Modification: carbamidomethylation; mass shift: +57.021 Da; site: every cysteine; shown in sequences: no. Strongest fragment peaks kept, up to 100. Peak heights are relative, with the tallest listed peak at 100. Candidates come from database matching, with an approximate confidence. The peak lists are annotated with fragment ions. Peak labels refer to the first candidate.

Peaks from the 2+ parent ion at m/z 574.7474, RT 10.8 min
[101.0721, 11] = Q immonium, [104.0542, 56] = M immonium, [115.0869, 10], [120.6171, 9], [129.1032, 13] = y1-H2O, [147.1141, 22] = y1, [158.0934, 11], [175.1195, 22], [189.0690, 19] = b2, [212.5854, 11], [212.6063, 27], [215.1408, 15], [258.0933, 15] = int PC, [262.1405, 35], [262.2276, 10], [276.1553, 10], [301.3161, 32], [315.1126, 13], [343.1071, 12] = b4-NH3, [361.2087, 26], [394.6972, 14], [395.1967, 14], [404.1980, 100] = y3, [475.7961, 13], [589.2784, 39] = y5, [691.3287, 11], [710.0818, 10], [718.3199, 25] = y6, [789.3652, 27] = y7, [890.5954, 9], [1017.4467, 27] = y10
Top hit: MGGNAEGQPCK, 0.99
Mods: only the fixed ones
Monoisotopic mass: 1147.4750 Da
Intensity explained: 55%
Bonds covered: 7 of 10
Specificity: one end was not made by the enzyme

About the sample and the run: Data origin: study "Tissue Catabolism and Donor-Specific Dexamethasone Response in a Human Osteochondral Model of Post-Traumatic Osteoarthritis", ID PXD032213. Species of origin: Homo sapiens. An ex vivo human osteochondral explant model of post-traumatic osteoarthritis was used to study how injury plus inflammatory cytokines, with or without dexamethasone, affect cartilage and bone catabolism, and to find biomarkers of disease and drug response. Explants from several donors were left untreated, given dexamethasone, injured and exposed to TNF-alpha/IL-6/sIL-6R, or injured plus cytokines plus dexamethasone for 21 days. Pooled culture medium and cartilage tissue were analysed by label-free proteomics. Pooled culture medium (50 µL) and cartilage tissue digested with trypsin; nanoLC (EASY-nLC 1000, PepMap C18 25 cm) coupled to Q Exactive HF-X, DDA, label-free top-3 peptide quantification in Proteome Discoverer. Recorded for this sample: material: explant culture medium; clinical group: normal (Collins grade 0-1); treatment: mechanical injury + TNF-alpha/IL-6/sIL-6R; dose: 60% strain impact; 25 ng/mL TNF-alpha + 50 ng/mL IL-6 + 250 ng/mL sIL-6R; time: pooled medium days 3-21; medium: low-glucose phenol red-free DMEM. Enzymatic digestion was performed using trypsin. Measured on Q Exactive HF-X (HCD).